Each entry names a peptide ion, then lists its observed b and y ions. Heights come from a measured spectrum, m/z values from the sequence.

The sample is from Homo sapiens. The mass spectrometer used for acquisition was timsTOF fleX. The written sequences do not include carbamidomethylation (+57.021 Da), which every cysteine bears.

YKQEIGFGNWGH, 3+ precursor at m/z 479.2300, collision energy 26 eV
399.1775 71 y3
513.2205 100 y4
570.2419 46 y5
866.4407 18 b7
887.4159 39 y8
923.4622 62 b8

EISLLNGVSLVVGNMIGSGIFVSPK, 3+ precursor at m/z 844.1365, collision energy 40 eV
891.4935 51 y9
913.4989 85 b9
988.0377 57 y20++
1004.5775 100 y10
1026.5830 91 b10
1125.6514 48 b11
1135.6180 56 y11
1224.7198 12 b12

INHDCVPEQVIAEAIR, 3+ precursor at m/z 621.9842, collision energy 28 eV
559.3198 100 y5
739.3192 46 b6
771.4723 81 y7
899.5309 21 y8
965.4146 23 b8
1028.5735 46 y9
1093.4731 81 b9
1125.6262 21 y10

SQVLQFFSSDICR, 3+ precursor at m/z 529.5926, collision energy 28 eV
580.2637 38 y9++
737.3246 70 y6
884.3931 92 y7
1031.4615 47 y8
1139.5367 100 b10